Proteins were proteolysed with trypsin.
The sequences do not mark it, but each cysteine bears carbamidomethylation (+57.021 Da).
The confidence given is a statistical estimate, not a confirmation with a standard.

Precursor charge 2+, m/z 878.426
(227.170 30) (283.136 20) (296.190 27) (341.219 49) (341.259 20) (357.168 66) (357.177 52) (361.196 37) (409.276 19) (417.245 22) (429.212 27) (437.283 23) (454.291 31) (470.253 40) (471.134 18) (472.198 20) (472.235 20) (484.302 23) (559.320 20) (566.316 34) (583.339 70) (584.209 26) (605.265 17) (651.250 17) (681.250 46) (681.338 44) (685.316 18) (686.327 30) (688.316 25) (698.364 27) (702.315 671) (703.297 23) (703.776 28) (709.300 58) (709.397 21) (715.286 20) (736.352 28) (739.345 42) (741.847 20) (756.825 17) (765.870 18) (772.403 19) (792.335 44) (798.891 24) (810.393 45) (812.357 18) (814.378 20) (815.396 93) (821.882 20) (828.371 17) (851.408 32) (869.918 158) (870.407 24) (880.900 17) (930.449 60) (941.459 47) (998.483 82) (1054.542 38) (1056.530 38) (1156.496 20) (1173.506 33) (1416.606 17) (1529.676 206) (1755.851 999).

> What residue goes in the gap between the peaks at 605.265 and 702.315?
The observed gap, 97.050, agrees with the residue mass of proline (P), 97.053.

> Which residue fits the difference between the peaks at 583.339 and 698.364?
The observed gap, 115.025, agrees with the residue mass of aspartate (D), 115.027.

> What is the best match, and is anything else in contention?
1. LLLNEDENIPN[+0.9840]EWR 98%

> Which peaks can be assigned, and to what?
mz,ion
227.170,b2
341.219,internal LLN
357.177,internal LNE
361.196,y2
454.291,b4
472.198,internal LNED
472.235,y3-H2O
566.316,b5-NH3
583.339,b5
605.265,y4
681.338,b6-NH3
698.364,b6
702.315,y5
756.825,y12-NH3²⁺
810.393,b7-NH3
815.396,y6
821.882,y13²⁺
869.918,precursor-NH3²⁺
941.459,b8
1054.542,b9
1156.496,y9-NH3
1173.506,y9
1416.606,y11
1529.676,y12
1755.851,precursor

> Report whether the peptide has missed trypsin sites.
No missed cleavages.

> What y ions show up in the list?
y2, y4, y5, y6, y9, y11, y12 and y13.